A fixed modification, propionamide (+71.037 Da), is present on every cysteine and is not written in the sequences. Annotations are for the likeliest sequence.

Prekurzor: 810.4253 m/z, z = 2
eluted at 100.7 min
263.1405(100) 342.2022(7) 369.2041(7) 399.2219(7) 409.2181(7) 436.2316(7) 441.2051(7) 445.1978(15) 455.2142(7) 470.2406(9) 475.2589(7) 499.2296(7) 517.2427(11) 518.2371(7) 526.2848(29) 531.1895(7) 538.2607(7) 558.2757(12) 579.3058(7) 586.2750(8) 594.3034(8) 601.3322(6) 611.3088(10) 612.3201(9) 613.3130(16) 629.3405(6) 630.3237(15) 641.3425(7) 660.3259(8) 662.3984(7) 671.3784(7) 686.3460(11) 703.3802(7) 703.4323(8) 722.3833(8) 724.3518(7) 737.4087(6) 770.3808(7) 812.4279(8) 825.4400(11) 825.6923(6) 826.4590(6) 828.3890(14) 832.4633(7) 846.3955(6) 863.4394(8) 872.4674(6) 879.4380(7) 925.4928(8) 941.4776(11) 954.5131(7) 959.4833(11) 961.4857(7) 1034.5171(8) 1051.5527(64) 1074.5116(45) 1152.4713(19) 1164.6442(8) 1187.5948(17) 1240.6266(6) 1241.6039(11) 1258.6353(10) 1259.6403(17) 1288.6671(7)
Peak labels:
  263.1405 y2
  517.2427 b4
  630.3237 b5
  846.3955 b7
  959.4833 b8
  1074.5116 b9
  1187.5948 b10
  1258.6353 b11
  499.2296 b4-18
  612.3201 b5-18
  828.3890 b7-18
  941.4776 b8-18
  1240.6266 b11-18
  1241.6039 b11-17
  342.2022 internal LDL
  399.2219 internal DLAV
Match: WTQTLSELDLAVPF
Reliability: 0.99
Molecular formula: C76H114N16O23; Monoisotopic mass: 1618.8243 Da; Mass error: +7.3 ppm; Backbone bonds with an ion: 8 of 13; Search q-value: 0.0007; Protein: Nuclear migration protein nudC (NUDC, Q9Y266); Specificity: one end was not made by the enzyme; Residues whose order the peaks leave open: W1-T4, S6-E7, P13-F14

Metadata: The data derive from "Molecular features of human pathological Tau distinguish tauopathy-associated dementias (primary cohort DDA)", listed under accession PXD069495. The sample material stems from Homo sapiens. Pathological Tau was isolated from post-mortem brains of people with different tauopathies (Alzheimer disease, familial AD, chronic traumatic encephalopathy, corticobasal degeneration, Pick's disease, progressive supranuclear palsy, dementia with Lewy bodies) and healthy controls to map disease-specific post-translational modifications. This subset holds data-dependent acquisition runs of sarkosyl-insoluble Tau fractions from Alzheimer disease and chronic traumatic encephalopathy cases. Experimental condition: material: cerebral cortex; clinical group: Alzheimer disease; extract: sarkosyl-insoluble fraction. The protein sample was treated with trypsin for digestion. For these measurements the instrument was timsTOF Pro.